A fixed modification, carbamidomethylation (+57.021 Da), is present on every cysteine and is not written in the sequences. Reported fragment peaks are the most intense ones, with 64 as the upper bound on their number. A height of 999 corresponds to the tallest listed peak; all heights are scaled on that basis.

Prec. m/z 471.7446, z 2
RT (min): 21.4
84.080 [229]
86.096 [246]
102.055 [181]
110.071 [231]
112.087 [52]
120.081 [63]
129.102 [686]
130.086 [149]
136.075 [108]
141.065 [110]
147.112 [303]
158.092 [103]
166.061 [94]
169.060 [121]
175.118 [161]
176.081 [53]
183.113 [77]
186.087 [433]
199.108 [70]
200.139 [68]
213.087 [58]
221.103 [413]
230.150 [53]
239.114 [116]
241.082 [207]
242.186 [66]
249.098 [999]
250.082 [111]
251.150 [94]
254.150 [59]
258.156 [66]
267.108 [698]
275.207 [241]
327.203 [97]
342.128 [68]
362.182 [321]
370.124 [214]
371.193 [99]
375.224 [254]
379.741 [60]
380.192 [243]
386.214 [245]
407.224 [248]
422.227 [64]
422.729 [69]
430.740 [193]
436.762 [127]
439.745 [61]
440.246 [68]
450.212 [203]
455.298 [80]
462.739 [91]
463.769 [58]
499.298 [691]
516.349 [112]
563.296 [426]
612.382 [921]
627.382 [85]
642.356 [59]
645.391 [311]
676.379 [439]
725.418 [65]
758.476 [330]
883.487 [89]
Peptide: EHLLQM(ox)R (99%)
Chemical formula: C39H67N13O12S
Calculated mass: 941.4753 Da
Intensity explained: 54%
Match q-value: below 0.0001
Precursor neutral mass: 941.475 Da
Order not shown by the fragments: Q5-M6
Interpreted peaks:
175.12 → y1+
450.21 → y3+
563.30 → y4+
676.38 → y5+
407.22 → y6++
267.11 → b2+
380.19 → b3+
158.09 → y1-NH3+
258.16 → y2-CH4SO+
386.21 → y3-CH4SO+
499.30 → y4-CH4SO+
612.38 → y5-CH4SO+
375.22 → y6-CH4SO++
249.10 → b2-H2O+
362.18 → b3-H2O+
102.06 → a1+
239.11 → a2+
439.75 → parent-CH4SO++
462.74 → parent-H2O++
86.10 → Imm-L/I
110.07 → Imm-H
112.09 → Imm-R-NH3
440.25 → parent-CH4SO++ iso1

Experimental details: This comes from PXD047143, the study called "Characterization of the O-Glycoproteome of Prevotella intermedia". Biological source: Prevotella intermedia ATCC 25611 = DSM 20706. Cleaved with trypsin. The spectra were recorded on Orbitrap Fusion Lumos.